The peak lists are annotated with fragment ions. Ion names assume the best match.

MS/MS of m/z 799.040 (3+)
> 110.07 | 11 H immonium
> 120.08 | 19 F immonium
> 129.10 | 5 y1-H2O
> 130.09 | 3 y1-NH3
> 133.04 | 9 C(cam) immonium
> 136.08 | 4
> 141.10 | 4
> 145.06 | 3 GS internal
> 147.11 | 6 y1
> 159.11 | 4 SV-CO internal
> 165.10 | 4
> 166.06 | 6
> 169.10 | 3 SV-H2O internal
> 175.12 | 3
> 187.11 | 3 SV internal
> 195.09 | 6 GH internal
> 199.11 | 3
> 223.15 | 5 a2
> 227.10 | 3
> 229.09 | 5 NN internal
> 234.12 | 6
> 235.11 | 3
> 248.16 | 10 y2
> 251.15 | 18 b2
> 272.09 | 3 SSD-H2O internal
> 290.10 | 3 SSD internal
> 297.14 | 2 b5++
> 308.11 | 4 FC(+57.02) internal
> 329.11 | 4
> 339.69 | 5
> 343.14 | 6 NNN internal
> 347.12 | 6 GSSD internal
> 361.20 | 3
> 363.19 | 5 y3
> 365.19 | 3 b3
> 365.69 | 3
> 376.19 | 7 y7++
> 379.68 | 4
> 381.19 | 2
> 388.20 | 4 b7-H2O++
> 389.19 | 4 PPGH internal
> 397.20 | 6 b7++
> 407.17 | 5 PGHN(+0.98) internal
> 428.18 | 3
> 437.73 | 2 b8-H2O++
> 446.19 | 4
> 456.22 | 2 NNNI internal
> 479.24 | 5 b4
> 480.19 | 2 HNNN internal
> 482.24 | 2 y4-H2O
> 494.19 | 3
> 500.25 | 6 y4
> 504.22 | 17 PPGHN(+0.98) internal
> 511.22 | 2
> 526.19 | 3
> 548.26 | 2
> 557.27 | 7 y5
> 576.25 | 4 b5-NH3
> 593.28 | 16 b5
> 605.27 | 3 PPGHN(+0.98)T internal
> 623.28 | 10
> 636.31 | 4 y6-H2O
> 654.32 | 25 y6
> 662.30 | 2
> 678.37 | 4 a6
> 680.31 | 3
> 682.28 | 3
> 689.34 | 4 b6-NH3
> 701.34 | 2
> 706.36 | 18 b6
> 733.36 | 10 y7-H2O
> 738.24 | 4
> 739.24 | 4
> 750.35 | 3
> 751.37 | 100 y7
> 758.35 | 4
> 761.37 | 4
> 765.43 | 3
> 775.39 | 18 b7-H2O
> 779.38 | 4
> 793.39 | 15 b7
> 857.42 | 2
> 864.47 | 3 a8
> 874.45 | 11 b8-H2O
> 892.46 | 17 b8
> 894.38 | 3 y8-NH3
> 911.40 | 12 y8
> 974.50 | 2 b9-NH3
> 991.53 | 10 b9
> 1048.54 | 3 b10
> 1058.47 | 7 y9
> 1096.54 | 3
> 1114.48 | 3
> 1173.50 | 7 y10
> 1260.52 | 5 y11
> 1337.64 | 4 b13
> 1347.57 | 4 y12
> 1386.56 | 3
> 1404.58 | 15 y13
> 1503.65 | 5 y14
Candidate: LHNNNISVVGSSDFC(+57.02)PPGHN(+0.98)TK
Estimated confidence: 99%
Elemental formula: C101H155N31O35S
Protein match: Decorin (DCN, P07585)
Residues: 299-320

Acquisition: Material from Homo sapiens was analysed. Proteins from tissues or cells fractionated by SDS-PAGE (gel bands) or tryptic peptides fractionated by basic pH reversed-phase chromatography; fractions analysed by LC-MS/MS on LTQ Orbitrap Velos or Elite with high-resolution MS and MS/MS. Experimental condition: clinical group: histologically normal; time: adult; material: urinary bladder; extract: basic reversed-phase peptide fractionation; method: basic reversed-phase fractionation, LTQ Orbitrap Elite; fraction: 16. Fragmented using HCD.